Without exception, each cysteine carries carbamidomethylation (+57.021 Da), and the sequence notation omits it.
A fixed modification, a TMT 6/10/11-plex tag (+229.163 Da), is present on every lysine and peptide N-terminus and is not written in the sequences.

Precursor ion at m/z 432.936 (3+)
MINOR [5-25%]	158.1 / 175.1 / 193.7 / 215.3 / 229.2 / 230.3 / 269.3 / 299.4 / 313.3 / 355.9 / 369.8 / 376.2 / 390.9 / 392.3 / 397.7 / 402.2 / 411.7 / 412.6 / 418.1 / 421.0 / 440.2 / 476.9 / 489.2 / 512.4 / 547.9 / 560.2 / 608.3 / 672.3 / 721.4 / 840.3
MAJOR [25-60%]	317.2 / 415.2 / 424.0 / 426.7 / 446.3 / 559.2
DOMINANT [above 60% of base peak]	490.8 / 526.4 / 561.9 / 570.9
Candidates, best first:
1. RAPALLEAAR (very strong)
PTMs: only the fixed ones; Calculated monoisotopic mass: 1295.7877 Da; Matched intensity: 61%; Cleavages seen: 7 of 9; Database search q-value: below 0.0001; Source protein: PiggyBac transposable element-derived protein 5 (Pgbd5, D3YZI9); Residues: 11-20; Organism: Mus musculus; Order not shown by the fragments: P3-A4
Annotation:
158.1 y1-NH3
175.1 y1
193.7 b1²⁺
229.2 b2²⁺ or y2-NH3
313.3 b4²⁺
317.2 y3
369.8 b5²⁺
421.0 y8²⁺
426.7 b6²⁺
440.2 b2-NH3
446.3 y4
490.8 b7²⁺
526.4 a3 or b8²⁺
559.2 y5
560.2 y5 isotope
561.9 b9²⁺
672.3 y6

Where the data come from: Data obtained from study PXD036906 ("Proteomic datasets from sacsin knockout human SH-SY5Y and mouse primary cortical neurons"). Species sampled: Mus musculus. Enzyme used for proteolysis: trypsin. The method of fragmentation was CID. The fragment scans are low resolution (about ±0.5 m/z).